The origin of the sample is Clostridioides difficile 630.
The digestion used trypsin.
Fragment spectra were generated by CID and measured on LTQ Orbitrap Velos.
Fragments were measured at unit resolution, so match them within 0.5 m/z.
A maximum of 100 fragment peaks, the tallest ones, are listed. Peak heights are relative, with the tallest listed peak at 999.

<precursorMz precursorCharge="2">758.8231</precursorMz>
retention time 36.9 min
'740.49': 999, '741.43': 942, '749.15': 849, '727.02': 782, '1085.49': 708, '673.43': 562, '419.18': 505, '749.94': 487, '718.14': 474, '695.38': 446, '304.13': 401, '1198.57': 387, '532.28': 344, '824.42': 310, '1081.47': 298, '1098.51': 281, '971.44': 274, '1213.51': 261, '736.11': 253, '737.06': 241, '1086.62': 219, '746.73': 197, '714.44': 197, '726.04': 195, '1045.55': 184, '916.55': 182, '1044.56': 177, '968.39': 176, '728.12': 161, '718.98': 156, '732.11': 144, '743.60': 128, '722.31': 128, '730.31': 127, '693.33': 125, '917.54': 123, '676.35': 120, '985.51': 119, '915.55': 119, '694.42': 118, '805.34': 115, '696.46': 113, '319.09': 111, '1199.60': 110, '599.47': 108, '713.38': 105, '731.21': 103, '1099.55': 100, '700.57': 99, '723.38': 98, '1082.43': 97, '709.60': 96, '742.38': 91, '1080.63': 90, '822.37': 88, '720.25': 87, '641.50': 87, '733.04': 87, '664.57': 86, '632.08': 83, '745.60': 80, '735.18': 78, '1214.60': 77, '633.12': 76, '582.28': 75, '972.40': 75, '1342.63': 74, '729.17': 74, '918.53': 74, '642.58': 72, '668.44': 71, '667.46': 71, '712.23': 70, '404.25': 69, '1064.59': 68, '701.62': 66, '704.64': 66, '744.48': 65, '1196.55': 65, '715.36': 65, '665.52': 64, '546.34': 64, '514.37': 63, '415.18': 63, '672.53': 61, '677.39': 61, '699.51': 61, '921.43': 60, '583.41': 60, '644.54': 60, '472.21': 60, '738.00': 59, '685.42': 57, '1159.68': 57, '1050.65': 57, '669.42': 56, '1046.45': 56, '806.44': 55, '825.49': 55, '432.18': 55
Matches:
  GNM(+15.99)LNM(+15.99)EYIDER, confident, 99%
Modified residues: oxidation on M3 and oxidation on M6
Chemical formula: C61H97N17O24S2
Calculated monoisotopic mass: 1515.6334 Da
Matched intensity: 40%
Cleavages seen: 11 of 11
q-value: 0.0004
Protein: Elongation factor 4 (lepA, Q182F4)
Position in protein: 431-442
Stretches of unproven order: none
Annotation:
304.13,y2
319.09,b3
404.25,a4
415.18,b4-NH3
419.18,y3
432.18,b4
514.37,y4-H2O
532.28,y4
546.34,b5
673.43,y10^2
676.35,b6-NH3
693.33,b6
695.38,y5
696.46,y5+i
730.31,y11^2
805.34,b7-NH3
822.37,b7
824.42,y6
825.49,y6+i
968.39,b8-NH3
971.44,y7
972.40,y7+i
985.51,b8
1081.47,b9-NH3
1082.43,b9-NH3+i
1085.49,y8
1086.62,y8+i
1098.51,b9
1099.55,b9+i
1196.55,b10-NH3
1198.57,y9
1199.60,y9+i
1213.51,b10
1214.60,b10+i
1342.63,b11